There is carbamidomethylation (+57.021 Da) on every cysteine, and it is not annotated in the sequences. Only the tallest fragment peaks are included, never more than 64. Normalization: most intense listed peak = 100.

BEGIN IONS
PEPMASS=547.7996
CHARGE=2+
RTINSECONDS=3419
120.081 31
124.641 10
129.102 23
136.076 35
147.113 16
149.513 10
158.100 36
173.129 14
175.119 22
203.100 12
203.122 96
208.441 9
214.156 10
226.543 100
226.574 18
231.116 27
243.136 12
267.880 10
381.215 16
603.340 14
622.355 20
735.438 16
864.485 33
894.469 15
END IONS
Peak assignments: 203.122 is a2; 136.076 is immonium Y; 864.485 is y7; 231.116 is b2; 129.102 is y1-H2O; 622.355 is y5; 381.215 is y3; 147.113 is y1; 735.438 is y6; 243.136 is internal-EI
Matches:
1. MVEILQAYK, confident
Precursor error: +0.4 ppm
Matched intensity: 49%
Bonds covered: 5 of 8
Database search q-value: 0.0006
Neutral mass: 1093.585 Da
Order not shown by the fragments: M1-V2, L5-Q6, A7-Y8

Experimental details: The sample is from Fomitopsis pinicola. Enzyme: trypsin. Mass spectrometer: Orbitrap Exploris 480.